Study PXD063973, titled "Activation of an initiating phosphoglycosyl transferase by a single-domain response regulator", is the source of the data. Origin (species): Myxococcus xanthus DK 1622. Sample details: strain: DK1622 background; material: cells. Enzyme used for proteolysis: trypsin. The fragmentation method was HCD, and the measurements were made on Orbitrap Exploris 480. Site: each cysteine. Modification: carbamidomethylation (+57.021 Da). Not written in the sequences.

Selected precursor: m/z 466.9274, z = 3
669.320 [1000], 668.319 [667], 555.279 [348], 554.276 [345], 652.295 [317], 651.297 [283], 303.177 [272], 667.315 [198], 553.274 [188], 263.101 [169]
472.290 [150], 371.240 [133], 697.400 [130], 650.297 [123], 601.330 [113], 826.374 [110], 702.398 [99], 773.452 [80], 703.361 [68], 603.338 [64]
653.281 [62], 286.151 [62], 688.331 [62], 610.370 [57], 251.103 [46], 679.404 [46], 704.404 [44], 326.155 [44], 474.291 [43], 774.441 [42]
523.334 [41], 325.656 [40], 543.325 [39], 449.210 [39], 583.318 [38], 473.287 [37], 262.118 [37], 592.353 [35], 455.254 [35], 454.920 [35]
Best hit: VRPLGSSTETPVR 0.90
Molecular formula: C59H103N19O20 | Calculated monoisotopic mass: 1397.7627 Da | Precursor mass error: -1.6 ppm | Share of listed intensity explained: 12% | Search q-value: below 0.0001 | Protein: Sigma-54 dependent DNA-binding response regulator Nla24 (nla24, Q1CVM8) | Order not shown by the fragments: V1-G5, P11-R13
Interpreted peaks: y3+ = 371.240; y4+ = 472.290; b5+ = 523.334; y5-H2O+ = 583.318; b6-H2O+ = 592.353; y5+ = 601.330; b6+ = 610.370; b7+ = 697.400